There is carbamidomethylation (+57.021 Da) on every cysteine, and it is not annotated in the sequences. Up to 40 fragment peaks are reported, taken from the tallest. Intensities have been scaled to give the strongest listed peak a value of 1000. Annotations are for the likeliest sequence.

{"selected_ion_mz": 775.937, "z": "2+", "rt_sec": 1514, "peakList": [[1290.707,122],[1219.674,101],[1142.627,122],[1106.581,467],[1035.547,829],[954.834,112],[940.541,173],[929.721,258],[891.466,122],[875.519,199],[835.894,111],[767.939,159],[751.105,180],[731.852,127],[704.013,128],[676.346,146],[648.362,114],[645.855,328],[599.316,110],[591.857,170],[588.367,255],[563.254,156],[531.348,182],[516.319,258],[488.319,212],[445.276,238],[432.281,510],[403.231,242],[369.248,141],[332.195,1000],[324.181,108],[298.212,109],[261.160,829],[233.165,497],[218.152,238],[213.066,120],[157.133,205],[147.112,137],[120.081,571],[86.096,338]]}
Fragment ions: y1 (147.112), y2 (218.152), y4 (432.281), y5 (531.348), y6 (588.367), y9 (875.519), y10 (1035.547), y11 (1106.581), y12 (1219.674), y13 (1290.707), y13^2 (645.855), b2 (261.160), b3 (332.195), b4 (445.276), b5 (516.319), b6 (676.346), a2 (233.165), a5 (488.319), LAL internal (298.212), LALA internal (369.248), imm L/I (86.096), imm F (120.081)
Sequence: FLALACSSLGVTIAK (confidence 99%)
Monoisotopic mass: 1549.8538 Da; Matched intensity: 74%; Backbone bonds with an ion: 10 of 14; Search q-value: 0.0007; Protein match: Rhophilin associated tail protein 1 (ROPN1, F6VE27); Residues: 122-136; Order taken from the database: F1-L2, S7-L9, T12-I13

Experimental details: The specimen is from Equus caballus. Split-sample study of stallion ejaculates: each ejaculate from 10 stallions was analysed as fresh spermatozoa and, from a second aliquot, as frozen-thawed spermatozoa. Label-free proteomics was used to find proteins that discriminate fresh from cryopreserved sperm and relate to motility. Recorded for this sample: material: spermatozoa; method: reversed-phase UHPLC, positive ESI, Q-TOF, auto MS/MS, label-free. The proteins underwent trypsin digestion. Fragmentation mode: CID.